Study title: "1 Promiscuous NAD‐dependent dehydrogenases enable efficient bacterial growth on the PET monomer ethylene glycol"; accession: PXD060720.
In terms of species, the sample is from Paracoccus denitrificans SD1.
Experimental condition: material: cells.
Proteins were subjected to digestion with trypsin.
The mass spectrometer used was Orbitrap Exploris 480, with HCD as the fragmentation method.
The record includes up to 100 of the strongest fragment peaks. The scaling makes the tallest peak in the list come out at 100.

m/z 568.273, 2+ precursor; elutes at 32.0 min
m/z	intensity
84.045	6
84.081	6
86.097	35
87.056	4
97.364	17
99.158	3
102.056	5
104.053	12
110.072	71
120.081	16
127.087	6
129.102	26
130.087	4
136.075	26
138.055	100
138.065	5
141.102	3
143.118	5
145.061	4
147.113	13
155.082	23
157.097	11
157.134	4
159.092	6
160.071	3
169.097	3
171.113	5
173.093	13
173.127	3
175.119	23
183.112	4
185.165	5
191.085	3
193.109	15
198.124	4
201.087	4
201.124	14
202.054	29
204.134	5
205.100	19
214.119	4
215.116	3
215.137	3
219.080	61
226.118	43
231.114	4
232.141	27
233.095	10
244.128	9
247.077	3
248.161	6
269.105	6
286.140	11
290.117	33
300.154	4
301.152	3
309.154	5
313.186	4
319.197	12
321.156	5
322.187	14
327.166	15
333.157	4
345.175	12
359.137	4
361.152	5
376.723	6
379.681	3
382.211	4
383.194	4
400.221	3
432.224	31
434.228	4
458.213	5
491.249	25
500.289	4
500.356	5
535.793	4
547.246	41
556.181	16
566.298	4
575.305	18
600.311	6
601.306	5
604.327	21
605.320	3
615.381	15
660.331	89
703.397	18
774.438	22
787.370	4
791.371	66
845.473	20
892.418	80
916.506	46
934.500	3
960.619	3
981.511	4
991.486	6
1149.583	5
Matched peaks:
  175.119 y1 +R
  232.141 y2 +G
  432.224 y4 +AE
  547.246 y5 +D
  660.331 y6 +L
  791.371 y7 +M
  892.418 y8 +T
  991.486 y9 +V
  145.061 b2 +GS
  244.128 b3 +V
  345.175 b4 +T
  215.116 y2-NH3
  226.118 b3-H2O
  327.166 b4-H2O
  300.154 internal LDA
  84.045 immonium E-H2O
  86.097 immonium L/I
  102.056 immonium E
  104.053 immonium M
Candidates, best first:
1. GSVTMLDAEGR (almost certain, 99%)
Formula: C45H78N14O18S
Monoisotopic mass: 1134.5339 Da
Matched intensity: 35%
Backbone bonds with an ion: 8 of 10
Protein match: peptidoglycan glycosyltransferase (Pden_2033, A1B3N1)
Location: 99-109
Taxon: Paracoccus denitrificans
Precursor neutral mass: 1134.531 Da
Order not fixed by the main ion series: G1-S2, A8-E9